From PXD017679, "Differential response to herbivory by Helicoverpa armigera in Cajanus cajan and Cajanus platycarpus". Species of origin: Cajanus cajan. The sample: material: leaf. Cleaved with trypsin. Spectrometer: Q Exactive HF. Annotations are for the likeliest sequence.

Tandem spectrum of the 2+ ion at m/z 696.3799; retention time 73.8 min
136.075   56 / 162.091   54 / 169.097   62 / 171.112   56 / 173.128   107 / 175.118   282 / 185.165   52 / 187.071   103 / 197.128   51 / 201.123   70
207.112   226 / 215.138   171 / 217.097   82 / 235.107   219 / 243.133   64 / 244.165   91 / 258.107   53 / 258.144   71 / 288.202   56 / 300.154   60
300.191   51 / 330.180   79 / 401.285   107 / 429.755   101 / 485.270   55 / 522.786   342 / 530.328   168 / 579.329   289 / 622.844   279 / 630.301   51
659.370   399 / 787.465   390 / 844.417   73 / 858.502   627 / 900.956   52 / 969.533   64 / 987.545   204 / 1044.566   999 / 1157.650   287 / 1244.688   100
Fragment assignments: 175.118 -> y1 +R, 288.202 -> y2 +L, 401.285 -> y3 +L, 530.328 -> y4 +E, 659.370 -> y5 +E, 787.465 -> y6 +K, 858.502 -> y7 +A, 429.755 -> y7++, 987.545 -> y8 +E, 1044.566 -> y9 +G, 522.786 -> y9++, 1157.650 -> y10 +L, 579.329 -> y10++, 1244.688 -> y11 +S, 622.844 -> y11++, 235.107 -> b2 +FS, 969.533 -> y8-H2O, 485.270 -> y8-H2O++, 217.097 -> b2-H2O, 330.180 -> b3-H2O, 844.417 -> b8-H2O, 207.112 -> a2, 171.112 -> internal-LG, 173.128 -> internal-SL-CO, 187.071 -> internal-GE, 201.123 -> internal-SL, 215.138 -> internal-EL-CO, 243.133 -> internal-EL, 258.107 -> internal-GEA, 258.144 -> internal-KE, 300.154 -> internal-LGE
Rank 1: FSLGEAKEELLR - confident
Matched intensity: 92%
From protein: DUF1995 domain-containing protein (KK1_000066, A0A151SGE8)
Protein positions: 324-335
Protein's organism: Cajanus cajan
Order taken from the database: none